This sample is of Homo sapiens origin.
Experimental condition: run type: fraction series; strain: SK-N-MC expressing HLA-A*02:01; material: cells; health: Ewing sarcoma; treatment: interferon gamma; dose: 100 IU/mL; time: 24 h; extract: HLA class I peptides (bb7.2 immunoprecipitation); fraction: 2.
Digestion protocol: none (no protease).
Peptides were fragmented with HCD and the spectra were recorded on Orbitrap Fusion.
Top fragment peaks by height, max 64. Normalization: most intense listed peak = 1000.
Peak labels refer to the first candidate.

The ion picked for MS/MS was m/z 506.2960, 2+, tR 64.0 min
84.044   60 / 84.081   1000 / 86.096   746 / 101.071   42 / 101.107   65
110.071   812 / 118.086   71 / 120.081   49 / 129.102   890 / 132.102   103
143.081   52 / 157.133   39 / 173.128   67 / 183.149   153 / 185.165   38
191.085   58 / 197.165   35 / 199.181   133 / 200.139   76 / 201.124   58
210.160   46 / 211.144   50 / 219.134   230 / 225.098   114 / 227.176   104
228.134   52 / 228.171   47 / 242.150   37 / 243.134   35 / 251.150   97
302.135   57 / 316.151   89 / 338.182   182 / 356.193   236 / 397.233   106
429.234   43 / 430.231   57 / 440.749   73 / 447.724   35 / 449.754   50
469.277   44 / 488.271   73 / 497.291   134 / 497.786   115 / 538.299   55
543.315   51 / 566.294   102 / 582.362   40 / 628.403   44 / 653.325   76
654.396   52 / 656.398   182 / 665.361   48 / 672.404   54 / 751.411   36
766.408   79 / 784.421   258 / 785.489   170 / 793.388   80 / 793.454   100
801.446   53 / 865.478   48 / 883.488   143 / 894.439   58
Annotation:
ion	m/z
y1+	132.10
y2+	219.13
y3+	356.19
y4+	469.28
y5+	582.36
y7+	784.42
y8+	883.49
b2+	228.17
b4+	430.23
b5+	543.32
b6+	656.40
b7+	793.45
b7++	397.23
b8++	440.75
y2-H2O+	201.12
y3-H2O+	338.18
y7-H2O+	766.41
y8-H2O+	865.48
b2-H2O+	210.16
b2-NH3+	211.14
a1+	101.11
a6+	628.40
p-H2O++	497.29
p-NH3++	497.79
internal IL-CO	199.18
internal HS	225.10
internal IL	227.18
internal LH	251.15
internal VSD	302.14
internal SDI	316.15
internal SDIL	429.23
imm. K-NH3	84.08
imm. L/I	86.10
imm. H	110.07
Match: KVSDILHSI (0.60) / KVSDILHSL (0.40)
The sequence fits with Ile and with Leu.
Precursor neutral mass: 1010.577 Da